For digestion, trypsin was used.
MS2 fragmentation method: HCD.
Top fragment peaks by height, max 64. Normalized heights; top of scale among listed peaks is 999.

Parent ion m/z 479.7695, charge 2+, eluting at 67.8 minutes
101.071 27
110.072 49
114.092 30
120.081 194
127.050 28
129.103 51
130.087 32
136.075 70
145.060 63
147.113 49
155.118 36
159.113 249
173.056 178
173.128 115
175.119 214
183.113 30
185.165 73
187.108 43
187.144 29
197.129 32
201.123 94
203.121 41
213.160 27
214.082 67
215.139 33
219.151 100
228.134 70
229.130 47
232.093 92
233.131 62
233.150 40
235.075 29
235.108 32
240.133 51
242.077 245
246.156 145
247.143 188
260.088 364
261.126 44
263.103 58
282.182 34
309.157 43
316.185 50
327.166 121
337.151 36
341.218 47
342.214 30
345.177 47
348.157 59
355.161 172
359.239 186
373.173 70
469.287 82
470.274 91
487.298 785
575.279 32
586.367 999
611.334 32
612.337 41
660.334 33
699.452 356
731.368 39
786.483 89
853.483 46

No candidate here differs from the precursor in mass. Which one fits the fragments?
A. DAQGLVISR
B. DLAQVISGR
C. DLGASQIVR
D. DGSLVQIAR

Choose D, DGSLVQIAR. b and y ions that find a matching peak: 1 for A, 1 for B, 1 for C and 10 for D.

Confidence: secure, 99%
Labelled peaks: {"586.367": "y5", "487.298": "y4", "260.088": "b3", "699.452": "y6", "242.077": "b3-18", "175.119": "y1", "359.239": "y3", "173.056": "b2", "355.161": "b4-18", "246.156": "y2", "173.128": "SL-28 internal", "201.123": "SL internal", "232.093": "a3", "470.274": "y4-17", "786.483": "y7", "469.287": "y4-18", "185.165": "LV-28 internal", "373.173": "b4", "228.134": "VQ internal", "145.060": "a2", "229.130": "y2-17", "341.218": "LVQ internal", "345.177": "a4", "342.214": "y3-17", "183.113": "SL-18 internal", "101.071": "immonium Q", "213.160": "LV internal"}